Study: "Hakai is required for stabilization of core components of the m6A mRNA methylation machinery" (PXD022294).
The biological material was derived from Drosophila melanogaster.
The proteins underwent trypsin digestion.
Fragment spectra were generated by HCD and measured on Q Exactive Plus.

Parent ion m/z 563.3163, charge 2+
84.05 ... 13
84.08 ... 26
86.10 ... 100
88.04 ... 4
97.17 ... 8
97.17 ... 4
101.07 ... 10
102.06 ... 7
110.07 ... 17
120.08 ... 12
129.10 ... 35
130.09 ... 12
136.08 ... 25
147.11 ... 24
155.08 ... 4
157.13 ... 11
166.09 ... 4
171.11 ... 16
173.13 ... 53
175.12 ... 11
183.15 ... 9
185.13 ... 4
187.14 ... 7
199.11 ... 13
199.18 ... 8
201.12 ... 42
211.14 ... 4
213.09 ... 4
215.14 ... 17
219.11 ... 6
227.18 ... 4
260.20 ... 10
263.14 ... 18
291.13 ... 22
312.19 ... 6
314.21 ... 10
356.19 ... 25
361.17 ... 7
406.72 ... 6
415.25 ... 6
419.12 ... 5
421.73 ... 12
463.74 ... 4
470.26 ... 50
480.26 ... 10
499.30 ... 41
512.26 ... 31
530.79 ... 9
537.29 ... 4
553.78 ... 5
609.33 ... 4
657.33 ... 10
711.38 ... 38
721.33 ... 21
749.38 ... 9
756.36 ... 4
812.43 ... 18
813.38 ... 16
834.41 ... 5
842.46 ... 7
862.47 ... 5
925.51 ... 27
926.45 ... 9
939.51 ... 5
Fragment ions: Imm-L/I = 86.10, Imm-D = 88.04, a2 = 173.13, y1 = 175.12, b2 = 201.12, int ITP = 312.19, b3 = 314.21, y6++ = 356.19, y7++ = 406.72, b4 = 415.25, y4 = 499.30, b6-H2O = 609.33, y6 = 711.38, y7 = 812.43, y8 = 925.51
First choice: TVITPDPNLR (secure, 99%)
Chemical formula: C49H84N14O16
Calculated mass: 1124.6190 Da
Precursor error: -0.8 ppm
Intensity explained: 40%